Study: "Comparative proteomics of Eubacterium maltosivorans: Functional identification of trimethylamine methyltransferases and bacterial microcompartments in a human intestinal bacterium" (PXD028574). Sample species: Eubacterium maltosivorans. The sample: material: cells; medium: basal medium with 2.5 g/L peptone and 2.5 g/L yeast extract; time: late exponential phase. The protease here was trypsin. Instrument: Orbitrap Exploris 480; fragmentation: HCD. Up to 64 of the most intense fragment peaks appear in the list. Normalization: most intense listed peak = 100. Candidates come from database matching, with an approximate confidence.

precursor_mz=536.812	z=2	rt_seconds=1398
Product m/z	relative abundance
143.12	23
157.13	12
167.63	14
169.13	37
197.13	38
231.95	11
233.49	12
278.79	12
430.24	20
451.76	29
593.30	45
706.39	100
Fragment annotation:
430.24: y4+
593.30: y5+ +Y
706.39: y6+ +I
451.76: y8++ +PV
143.12: a2+
169.13: internal PV-CO
197.13: internal PV
Peptide: GIPVIYTPGR
Conf.: 0.90
Elemental formula: C50H81N13O13; Calculated mass: 1071.6077 Da; Source protein: Dihydrofolate reductase (CPZ25_015160, A0A4P9CAI2); Protein's organism: Eubacterium maltosivorans; Neutral mass: 1071.609 Da; Order not fixed by the main ion series: G1-I2, P3-V4, T7-R10